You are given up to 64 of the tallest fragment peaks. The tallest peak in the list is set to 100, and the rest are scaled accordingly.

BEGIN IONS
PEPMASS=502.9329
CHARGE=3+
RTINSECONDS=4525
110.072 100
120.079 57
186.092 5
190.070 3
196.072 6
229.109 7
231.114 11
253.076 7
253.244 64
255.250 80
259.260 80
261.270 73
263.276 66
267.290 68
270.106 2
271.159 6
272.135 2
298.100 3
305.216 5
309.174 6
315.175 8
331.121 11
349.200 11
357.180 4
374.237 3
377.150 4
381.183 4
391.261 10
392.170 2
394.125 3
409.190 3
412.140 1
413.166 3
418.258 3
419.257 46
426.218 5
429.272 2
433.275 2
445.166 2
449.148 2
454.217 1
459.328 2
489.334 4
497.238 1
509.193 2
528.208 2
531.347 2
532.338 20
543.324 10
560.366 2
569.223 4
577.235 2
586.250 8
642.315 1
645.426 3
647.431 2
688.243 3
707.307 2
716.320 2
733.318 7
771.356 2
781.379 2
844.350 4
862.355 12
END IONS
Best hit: [TMTpro]-NLIEFC[Carbamidomethyl]HNR
Estimated probability: 99%
Could also be: none
Elemental formula: C59[13C]7H104N18[15N]2O18S | Theoretical neutral mass: 1505.7734 Da | Intensity explained: 33% | Cleavages seen: 6 of 8 | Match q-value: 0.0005 | Neutral mass: 1505.777 Da | Residues the ladder does not order: H7-R9
Matched peaks:
mz,ion
110.072,immonium H
120.079,immonium F
272.135,y2-NH3
305.216,tag ion
391.261,a1
409.190,y3-NH3
412.140,C[Carbamidomethyl]HN internal
419.257,b1
426.218,y3
445.166,FC[Carbamidomethyl]H internal
532.338,b2
569.223,y4-NH3
586.250,y4
645.426,b3
733.318,y5
844.350,y6-H2O
862.355,y6

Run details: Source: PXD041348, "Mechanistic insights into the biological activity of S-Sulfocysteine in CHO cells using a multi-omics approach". The origin of the sample is Cricetulus griseus. The sample: run type: fraction series; strain: CHO-K1 GS; material: cells; extract: tryptic peptides, high pH reversed-phase fraction; fraction: fraction 3. Protease used: trypsin. Spectrometer: timsTOF Pro.